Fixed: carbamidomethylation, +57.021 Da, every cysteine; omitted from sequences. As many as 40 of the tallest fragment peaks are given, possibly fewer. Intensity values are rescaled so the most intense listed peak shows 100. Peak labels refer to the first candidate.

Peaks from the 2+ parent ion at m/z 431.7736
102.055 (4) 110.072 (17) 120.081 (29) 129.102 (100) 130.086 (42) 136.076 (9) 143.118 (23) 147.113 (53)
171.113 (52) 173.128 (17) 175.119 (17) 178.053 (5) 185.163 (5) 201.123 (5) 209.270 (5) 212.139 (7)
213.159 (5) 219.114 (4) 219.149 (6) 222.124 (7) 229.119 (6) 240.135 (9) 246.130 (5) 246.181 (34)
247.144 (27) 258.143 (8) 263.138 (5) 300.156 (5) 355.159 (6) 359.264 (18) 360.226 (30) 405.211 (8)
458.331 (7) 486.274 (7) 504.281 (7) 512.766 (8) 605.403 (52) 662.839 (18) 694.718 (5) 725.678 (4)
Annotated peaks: 147.11 (y1 +K), 246.18 (y2 +V), 359.26 (y3 +L), 458.33 (y4 +V), 605.40 (y5 +F), 258.14 (b2 +(+42.01)-SK), 405.21 (b3 +F), 504.28 (b4 +V), 129.10 (y1-H2O), 130.09 (y1-NH3), 240.14 (b2-H2O), 486.27 (b4-H2O), 102.06 (a1), 185.16 (int(VL-CO)), 213.16 (int(VL)), 219.15 (int(FV-CO)), 247.14 (int(FV)), 360.23 (int(FVL)), 120.08 (imm F)
Candidate: (+42.01)-SKFVLVK [fairly high]
Modified residues: acetylation on the N-terminus
Formula: C42H71N9O10
Theoretical neutral mass: 861.5324 Da
Precursor mass error: +0.3 ppm
Backbone bonds with an ion: 5 of 6
Protein match: Endoplasmic reticulum resident protein 29 (ERP29, P30040)
Organism: Homo sapiens

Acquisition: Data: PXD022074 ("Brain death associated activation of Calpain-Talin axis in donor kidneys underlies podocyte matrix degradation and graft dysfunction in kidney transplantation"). The sample analysed here came from Homo sapiens. The study asks whether proteolytic degradation of podocyte cytoskeletal proteins in kidneys donated after brain death relates to post-transplant graft dysfunction. Pooled donor kidney biopsies from suboptimal and good outcome groups were separated by SDS-PAGE, and gel lanes were cut into slices for protein topography and migration analysis (PROTOMAP). Each pool was run in two aliquot lanes. Proteins were proteolysed with trypsin. The mass spectrometer used for acquisition was Q Exactive HF.